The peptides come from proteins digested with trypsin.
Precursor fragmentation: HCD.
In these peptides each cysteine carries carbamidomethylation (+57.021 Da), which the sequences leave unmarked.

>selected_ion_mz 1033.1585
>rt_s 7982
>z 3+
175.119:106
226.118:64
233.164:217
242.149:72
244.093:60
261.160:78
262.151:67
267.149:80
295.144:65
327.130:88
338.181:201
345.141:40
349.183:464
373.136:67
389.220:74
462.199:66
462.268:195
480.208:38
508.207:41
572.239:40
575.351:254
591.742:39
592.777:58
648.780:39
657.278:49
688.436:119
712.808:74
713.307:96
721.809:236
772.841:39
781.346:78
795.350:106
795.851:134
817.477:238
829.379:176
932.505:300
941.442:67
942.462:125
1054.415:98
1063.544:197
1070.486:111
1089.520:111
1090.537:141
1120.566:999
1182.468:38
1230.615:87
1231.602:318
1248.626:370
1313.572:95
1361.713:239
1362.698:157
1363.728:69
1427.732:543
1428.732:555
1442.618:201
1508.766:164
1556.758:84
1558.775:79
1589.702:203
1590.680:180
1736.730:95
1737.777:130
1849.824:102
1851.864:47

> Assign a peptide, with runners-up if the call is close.
1. FLQGQTHEENEEFFLQGMDEILISSR (confident)

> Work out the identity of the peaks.
y1+ = 175.119; y2+ = 262.151; y3+ = 349.183; y4+ = 462.268; y5+ = 575.351; y6+ = 688.436; y7+ = 817.477; y8+ = 932.505; y9+ = 1063.544; y10+ = 1120.566; y11+ = 1248.626; y12+ = 1361.713; y13+ = 1508.766; b2+ = 261.160; b3+ = 389.220; b8+ = 941.442; b9+ = 1070.486; b10++ = 592.777; b11+ = 1313.572; b12+ = 1442.618; b12++ = 721.809; b13+ = 1589.702; b13++ = 795.350; b15+ = 1849.824; y11-H2O+ = 1230.615; y11-NH3+ = 1231.602; b11-NH3++ = 648.780; b12-H2O++ = 712.808; b12-NH3++ = 713.307; a2+ = 233.164; internal LQ = 242.149; internal EN = 244.093; internal FF-CO = 267.149; internal FF = 295.144; internal EEN = 373.136; b13++ 13C = 795.851

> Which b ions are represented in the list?
b2, b3, b8, b9, b10, b11, b12, b13 and b15.